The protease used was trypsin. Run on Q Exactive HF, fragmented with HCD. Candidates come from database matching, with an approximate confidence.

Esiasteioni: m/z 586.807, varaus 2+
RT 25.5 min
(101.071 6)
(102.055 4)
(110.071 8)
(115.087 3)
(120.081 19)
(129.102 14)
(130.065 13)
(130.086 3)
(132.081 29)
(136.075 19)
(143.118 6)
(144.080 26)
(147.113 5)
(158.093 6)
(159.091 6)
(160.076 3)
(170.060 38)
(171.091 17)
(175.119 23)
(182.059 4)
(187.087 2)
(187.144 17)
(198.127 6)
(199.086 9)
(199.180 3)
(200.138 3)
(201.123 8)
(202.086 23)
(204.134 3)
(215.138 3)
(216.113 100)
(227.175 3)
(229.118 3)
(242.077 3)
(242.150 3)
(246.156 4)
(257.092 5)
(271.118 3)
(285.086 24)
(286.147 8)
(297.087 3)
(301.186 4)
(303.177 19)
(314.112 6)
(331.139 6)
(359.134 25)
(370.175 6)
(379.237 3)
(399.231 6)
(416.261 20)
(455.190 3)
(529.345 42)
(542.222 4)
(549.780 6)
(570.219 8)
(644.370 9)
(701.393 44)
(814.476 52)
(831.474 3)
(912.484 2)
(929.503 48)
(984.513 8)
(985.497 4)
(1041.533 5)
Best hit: (+57.02)-WDLGDILGAR
Match probability: 90%
Close rivals: none found
Calculated mass: 1171.5986 Da; Backbone bonds with an ion: 9 of 9; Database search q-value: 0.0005; Observed mass: 1171.599 Da
Peak annotations: 158.093: y1-NH3; 159.091: immonium W; 175.119: y1; 199.180: int IL-CO; 201.123: int DL-CO; 216.113: a1; 227.175: int IL; 229.118: int DL; 242.150: int LGA; 246.156: y2; 286.147: y3-NH3; 303.177: y3; 331.139: a2; 359.134: b2; 399.231: y4-NH3; 416.261: y4; 529.345: y5; 644.370: y6; 701.393: y7; 814.476: y8; 912.484: y9-NH3; 929.503: y9